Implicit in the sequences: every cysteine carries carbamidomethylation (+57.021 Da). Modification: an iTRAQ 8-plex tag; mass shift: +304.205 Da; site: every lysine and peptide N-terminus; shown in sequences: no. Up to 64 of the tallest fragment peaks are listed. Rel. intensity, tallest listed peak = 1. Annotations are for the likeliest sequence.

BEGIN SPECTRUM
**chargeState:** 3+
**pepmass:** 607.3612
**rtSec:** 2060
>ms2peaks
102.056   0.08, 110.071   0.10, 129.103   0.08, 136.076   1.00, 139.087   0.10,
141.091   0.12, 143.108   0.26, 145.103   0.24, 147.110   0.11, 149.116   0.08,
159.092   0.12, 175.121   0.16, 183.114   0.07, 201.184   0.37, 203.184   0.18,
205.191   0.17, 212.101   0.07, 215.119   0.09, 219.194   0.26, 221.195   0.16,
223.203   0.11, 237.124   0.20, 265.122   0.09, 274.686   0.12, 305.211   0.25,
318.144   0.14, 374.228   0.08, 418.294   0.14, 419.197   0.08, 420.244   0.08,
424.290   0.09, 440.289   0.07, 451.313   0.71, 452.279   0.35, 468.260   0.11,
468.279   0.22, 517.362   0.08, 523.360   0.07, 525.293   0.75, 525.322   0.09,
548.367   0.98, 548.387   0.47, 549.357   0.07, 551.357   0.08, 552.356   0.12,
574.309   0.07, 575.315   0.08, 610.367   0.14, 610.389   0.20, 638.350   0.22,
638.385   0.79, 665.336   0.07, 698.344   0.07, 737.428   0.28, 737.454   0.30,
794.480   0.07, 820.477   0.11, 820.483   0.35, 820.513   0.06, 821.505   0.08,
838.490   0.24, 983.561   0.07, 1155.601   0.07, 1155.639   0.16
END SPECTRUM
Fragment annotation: 451.313 is y1 | 548.367 is y2 | 274.686 is y2++ | 468.279 is b1 | 525.293 is b2 | 638.385 is b3 | 737.454 is b4 | 838.490 is b5 | 820.483 is b5-H2O | 1155.639 is b8-H2O | 610.389 is a3 | 136.076 is imm Y | 305.211 is tag ion
Candidate: YGLVTYATVPK (99%)
Modifications: only the fixed ones
Bonds covered: 7 of 10
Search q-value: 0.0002
Protein: Complement factor B (CFB, A0ABI7YSR0)
Residues: 309-319
Species: Felis catus
Measured neutral mass: 1819.062 Da

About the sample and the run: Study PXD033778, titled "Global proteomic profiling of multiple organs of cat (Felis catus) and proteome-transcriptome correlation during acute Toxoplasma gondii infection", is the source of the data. Sample species: Felis catus. Sample conditions: time: 7 days post-infection. The sample was digested using trypsin. Spectra from TripleTOF 5600.